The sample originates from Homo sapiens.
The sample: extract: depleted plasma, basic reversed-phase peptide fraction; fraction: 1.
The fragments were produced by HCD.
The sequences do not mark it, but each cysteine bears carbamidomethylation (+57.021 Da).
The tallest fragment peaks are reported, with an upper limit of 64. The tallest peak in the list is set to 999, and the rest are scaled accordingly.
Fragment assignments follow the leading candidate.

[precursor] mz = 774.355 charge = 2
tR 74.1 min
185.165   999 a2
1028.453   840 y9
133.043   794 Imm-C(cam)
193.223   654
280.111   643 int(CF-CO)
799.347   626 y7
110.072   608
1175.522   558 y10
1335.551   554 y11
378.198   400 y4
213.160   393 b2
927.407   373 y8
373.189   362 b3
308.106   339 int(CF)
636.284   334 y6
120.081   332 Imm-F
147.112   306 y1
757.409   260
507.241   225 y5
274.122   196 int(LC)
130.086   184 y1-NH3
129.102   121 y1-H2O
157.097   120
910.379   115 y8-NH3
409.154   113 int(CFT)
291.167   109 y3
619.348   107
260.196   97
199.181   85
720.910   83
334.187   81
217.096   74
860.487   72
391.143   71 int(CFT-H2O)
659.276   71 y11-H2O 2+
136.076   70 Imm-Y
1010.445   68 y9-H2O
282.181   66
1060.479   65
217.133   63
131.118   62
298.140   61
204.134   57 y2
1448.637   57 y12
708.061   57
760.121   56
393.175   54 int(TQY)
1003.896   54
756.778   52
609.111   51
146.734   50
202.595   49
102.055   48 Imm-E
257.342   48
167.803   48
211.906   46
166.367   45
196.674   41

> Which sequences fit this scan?
VLCFTQYEESSGK
Reliability: 99%
Not ruled out: none close